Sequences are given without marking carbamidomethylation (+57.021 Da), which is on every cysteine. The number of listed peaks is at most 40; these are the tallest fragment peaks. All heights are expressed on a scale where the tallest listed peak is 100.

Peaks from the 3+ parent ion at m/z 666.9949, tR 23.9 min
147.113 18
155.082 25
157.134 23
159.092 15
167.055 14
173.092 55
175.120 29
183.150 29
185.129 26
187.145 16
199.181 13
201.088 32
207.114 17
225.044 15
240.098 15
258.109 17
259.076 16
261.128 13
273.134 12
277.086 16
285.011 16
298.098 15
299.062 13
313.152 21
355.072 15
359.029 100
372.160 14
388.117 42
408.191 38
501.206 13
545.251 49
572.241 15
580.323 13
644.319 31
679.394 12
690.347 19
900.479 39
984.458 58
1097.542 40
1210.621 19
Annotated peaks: y1 = 147.11, y3 = 408.19, y4 = 545.25, y5 = 644.32, y9 = 984.46, y10 = 1097.54, y11 = 1210.62, b2 = 201.09, a2 = 173.09
Proposed peptides:
1. AEQEM(+15.99)LALLSD(-18.01)GVVHCTK (35%)
Neutral mass: 1997.963 Da

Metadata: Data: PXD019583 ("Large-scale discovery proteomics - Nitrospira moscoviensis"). The origin of the sample is Nitrospira moscoviensis. Sample details: strain: M-1; genome: NZ_CP011801.1; material: cells; medium: NOB mineral salts medium with nitrite; setting: membrane bioreactor, steady state; extract: membrane protein fraction (DDM solubilised). Enzyme: trypsin. Instrument for these spectra: Q Exactive.